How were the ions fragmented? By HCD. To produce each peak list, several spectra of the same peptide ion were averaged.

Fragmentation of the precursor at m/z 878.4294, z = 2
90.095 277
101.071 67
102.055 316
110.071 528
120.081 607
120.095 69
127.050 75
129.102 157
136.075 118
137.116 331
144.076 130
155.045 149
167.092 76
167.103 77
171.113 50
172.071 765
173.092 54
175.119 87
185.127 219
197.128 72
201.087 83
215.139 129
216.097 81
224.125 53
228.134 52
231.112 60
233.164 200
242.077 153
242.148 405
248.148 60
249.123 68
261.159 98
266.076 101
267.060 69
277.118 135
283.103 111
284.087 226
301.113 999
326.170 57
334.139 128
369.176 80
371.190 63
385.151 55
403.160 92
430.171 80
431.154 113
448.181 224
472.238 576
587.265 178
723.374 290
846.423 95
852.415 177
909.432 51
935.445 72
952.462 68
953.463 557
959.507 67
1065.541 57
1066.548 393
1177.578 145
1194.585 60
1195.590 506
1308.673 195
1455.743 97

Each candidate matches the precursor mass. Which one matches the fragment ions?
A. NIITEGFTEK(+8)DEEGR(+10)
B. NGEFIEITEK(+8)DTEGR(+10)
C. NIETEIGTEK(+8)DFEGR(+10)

Candidate B: NGEFIEITEK(+8)DTEGR(+10). Matched b and y ion counts: 4 for A, 15 for B and 5 for C.

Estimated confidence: very high, 99%
Peak assignments: 185.127 y1 | 242.148 y2 | 371.190 y3 | 472.238 y4 | 587.265 y5 | 723.374 y6 | 852.415 y7 | 953.463 y8 | 1066.548 y9 | 1195.590 y10 | 1308.673 y11 | 1455.743 y12 | 172.071 b2 | 301.113 b3 | 448.181 b4 | 935.445 y8-H2O | 1177.578 y10-H2O | 155.045 b2-NH3 | 283.103 b3-H2O | 284.087 b3-NH3 | 430.171 b4-H2O | 431.154 b4-NH3 | 144.076 a2 | 197.128 int IT-H2O | 215.139 int IT | 233.164 int FI-CO | 249.123 int EF-CO | 261.159 int FI | 277.118 int EF | 334.139 int GEF | 102.055 imm(E) | 120.081 imm(F)